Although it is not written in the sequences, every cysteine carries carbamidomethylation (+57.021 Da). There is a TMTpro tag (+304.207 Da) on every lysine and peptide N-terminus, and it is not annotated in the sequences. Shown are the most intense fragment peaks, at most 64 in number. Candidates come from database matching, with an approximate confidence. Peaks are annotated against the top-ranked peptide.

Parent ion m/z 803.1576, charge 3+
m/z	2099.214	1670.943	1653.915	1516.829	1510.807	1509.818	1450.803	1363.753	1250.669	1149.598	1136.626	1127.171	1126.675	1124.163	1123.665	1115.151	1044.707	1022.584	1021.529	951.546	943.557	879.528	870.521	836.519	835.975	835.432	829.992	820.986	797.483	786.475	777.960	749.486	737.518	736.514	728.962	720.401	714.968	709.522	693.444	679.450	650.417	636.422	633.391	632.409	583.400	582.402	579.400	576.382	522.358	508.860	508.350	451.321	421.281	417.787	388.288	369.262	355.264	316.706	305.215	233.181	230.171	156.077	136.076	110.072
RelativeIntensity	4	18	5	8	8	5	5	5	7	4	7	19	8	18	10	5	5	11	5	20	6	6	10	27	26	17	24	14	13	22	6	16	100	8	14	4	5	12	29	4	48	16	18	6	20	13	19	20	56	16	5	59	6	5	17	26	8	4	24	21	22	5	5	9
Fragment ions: 737.52: b1, 451.32: y1, 522.36: y2, 650.42: y3, 693.44: b7++, 836.52: y5, 369.26: b1++, 835.98: y13++, 305.22: tag ion, 829.99: b10++, 786.48: b9++, 951.55: y6, 579.40: b5++, 1670.94: y13, 633.39: y3-NH3, 749.49: y4, 636.42: b6++, 728.96: b8++, 820.99: b10-H2O++, 797.48: parent-NH3+++, 709.52: a1, 1022.58: y7, 870.52: b11-H2O++, 1250.67: y9, 1136.63: y8, 421.28: internal PPLL, 943.56: b12++, 879.53: b11++, 777.96: b9-NH3++, 632.41: y3-H2O, 1363.75: y10, 417.79: b2++, 1653.92: y13-NH3, 1044.71: b4
Hits:
#1 KPPLLNNADSVQAK - 99%
Formula: C89[13C]21H186N22[15N]6O30 | Calculated mass: 2406.4416 Da | Error: +3.9 ppm | Share of listed intensity explained: 69% | Bonds covered: 12 of 13 | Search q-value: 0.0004 | Protein match: Poly [ADP-ribose] polymerase 1 (PARP1, P09874) | Residues: 748-761 | Measured neutral mass: 2406.451 Da

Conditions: Sample organism: Homo sapiens. Conditions of this sample: material: cells; health: childhood B cell precursor acute lymphoblastic leukemia; extract: soluble protein after heat treatment; fraction: 55. Digestion of the proteins employed trypsin. Instrument used: Q Exactive HF. Fragmentation used: HCD.